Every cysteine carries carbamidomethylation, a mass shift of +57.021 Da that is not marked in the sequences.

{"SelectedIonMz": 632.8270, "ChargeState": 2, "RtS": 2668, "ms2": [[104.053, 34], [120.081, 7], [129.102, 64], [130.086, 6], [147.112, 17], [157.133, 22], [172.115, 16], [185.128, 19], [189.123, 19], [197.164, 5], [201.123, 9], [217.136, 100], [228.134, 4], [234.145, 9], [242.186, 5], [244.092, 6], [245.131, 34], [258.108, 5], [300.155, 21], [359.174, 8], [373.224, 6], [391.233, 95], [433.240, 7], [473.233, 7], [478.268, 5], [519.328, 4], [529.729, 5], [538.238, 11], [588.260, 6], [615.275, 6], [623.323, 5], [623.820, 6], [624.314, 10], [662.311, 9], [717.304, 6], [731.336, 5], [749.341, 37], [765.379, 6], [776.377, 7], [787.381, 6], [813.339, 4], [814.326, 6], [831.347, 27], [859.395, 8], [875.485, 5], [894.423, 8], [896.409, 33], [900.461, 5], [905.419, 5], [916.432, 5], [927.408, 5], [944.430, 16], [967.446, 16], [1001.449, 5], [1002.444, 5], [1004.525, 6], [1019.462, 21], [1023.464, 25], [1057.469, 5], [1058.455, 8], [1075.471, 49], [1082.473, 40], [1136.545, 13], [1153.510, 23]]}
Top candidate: KIEETADLMSK (0.99)
Formula: C53H93N13O20S
Theoretical neutral mass: 1263.6381 Da
Precursor error: +1.1 ppm
Intensity explained: 22%
Cleavages seen: 8 of 10
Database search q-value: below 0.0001
Protein match: ATP synthase subunit alpha (atpA, A0A6N2U709)
Location: 514-524
Species: Bacteroides intestinalis
Assignments:
ion	m/z
y1-H2O	129.10
immonium M	104.05
y9	1023.46
y1	147.11
y10	1136.55
p-NH3++	624.31
y2	234.15
y8	894.42
y7	765.38
p-H2O++	623.82
y1-NH3	130.09
b7	787.38
y4	478.27
b2	242.19
b8	900.46
Looks chimeric with: MLNEDKQTDIG/2 at m/z 632.30, with y2 189.12, b2 245.13, b3 359.17, b6 731.34, y7 776.38, b7 859.40, y8 905.42, y9 1019.46, b9 1075.47

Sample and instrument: The protease used was trypsin. Fragmentation by HCD; spectra measured on Orbitrap Exploris 480.